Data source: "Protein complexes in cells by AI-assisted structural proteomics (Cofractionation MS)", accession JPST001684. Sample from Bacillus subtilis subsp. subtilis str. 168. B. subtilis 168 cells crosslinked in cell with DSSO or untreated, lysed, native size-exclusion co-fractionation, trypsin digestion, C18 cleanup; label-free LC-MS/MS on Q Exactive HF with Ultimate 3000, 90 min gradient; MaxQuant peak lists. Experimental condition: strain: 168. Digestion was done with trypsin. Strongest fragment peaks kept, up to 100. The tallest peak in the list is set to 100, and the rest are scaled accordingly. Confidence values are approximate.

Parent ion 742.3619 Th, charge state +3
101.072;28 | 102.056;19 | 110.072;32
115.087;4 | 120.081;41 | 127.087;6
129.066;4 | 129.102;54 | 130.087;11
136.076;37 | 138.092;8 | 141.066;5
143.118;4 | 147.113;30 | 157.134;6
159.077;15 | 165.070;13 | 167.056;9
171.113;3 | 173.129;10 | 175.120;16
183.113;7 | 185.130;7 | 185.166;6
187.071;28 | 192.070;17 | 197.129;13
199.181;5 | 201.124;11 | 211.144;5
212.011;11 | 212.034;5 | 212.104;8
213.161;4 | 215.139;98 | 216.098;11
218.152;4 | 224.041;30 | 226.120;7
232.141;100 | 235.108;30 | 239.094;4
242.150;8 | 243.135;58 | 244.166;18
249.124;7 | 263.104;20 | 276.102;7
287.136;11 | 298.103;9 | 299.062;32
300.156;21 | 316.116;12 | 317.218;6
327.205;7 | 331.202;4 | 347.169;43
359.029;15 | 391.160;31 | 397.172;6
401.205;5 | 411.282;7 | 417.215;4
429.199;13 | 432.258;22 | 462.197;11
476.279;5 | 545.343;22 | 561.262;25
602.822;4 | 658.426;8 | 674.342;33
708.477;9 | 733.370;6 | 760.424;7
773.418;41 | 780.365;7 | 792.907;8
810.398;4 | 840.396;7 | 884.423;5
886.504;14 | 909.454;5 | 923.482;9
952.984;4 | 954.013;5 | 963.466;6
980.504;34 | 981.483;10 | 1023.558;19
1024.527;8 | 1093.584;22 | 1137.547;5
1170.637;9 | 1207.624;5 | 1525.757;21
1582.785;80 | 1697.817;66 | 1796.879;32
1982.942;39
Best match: LEGEVDGPEEFHLVIVDN(deam)GR, 0.99
Modifications: deamidation on N18 | Formula: C97H149N25O35 | Calculated mass: 2224.0648 Da | Precursor error: -0.4 ppm | Matched intensity: 53% | Source protein: Lactate utilization protein B (lutB, O07021) | Observed mass: 2224.064 Da
Peak identities: 232.141 y2 | 215.139 a2 | 1582.785 y14 | 1697.817 y15 | 243.135 b2 | 347.169 y3 | 120.081 Imm-F | 773.418 y7 | 1982.942 y18 | 674.342 y6 | 1796.879 y16 | 110.072 Imm-H | 187.071 internal-EG | 561.262 y5 | 300.156 b3 | 1525.757 y13 | 102.056 Imm-E | 1023.558 y9 | 175.120 y1 | 159.077 internal-EG-CO | 886.504 y8 | 429.199 b4 | 316.116 internal-EGE | 462.197 y4 | 1170.637 y10 | 298.103 internal-EGE-H2O | 840.396 y15-H2O++ | 963.466 y17++ | 185.166 internal-LV-CO | 401.205 a4 | 213.161 internal-LV